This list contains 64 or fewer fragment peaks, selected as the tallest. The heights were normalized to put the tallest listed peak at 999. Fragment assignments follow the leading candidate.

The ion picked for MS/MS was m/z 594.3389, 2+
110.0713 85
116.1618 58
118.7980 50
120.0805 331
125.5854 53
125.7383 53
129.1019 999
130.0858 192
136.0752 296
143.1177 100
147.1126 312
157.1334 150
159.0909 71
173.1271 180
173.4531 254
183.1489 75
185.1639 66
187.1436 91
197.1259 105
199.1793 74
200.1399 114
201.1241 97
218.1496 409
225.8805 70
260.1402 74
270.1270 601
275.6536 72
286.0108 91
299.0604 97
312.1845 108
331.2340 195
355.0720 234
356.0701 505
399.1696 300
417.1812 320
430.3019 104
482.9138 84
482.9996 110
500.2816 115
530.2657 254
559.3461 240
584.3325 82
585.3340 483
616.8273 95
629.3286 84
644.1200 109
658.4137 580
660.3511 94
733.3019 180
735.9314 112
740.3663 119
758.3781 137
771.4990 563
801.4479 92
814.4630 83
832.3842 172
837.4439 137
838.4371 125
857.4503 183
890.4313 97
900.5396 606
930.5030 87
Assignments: 147.1126 [y1+ +K], 218.1496 [y2+ +A], 331.2340 [y3+ +I], 430.3019 [y4+ +V], 559.3461 [y5+ +E], 658.4137 [y6+ +V], 771.4990 [y7+ +L], 900.5396 [y8+ +E], 417.1812 [b3+ +[+27.9949]-MKE], 530.2657 [b4+ +L], 629.3286 [b5+ +V], 758.3781 [b6+ +E], 857.4503 [b7+ +V], 129.1019 [y1-H2O+], 130.0858 [y1-NH3+], 200.1399 [y2-H2O+], 201.1241 [y2-NH3+], 270.1270 [b2-H2O+], 399.1696 [b3-H2O+], 740.3663 [b6-H2O+], 260.1402 [a2+], 585.3340 [parent-H2O++]
Top hit: [+27.9949]-MKELVEVIAK
P(correct): 90%
Runners-up: -
Mods: formylation on the N-terminus
Mass error: +0.1 ppm
Cleavages seen: 8 of 9
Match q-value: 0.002

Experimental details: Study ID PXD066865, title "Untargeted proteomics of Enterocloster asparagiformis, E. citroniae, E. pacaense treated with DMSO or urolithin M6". Conditions of this sample: material: cell lysate; treatment: vehicle (DMSO); time: 4 h. Peptides were produced with trypsin as the protease. The data come from Orbitrap Fusion.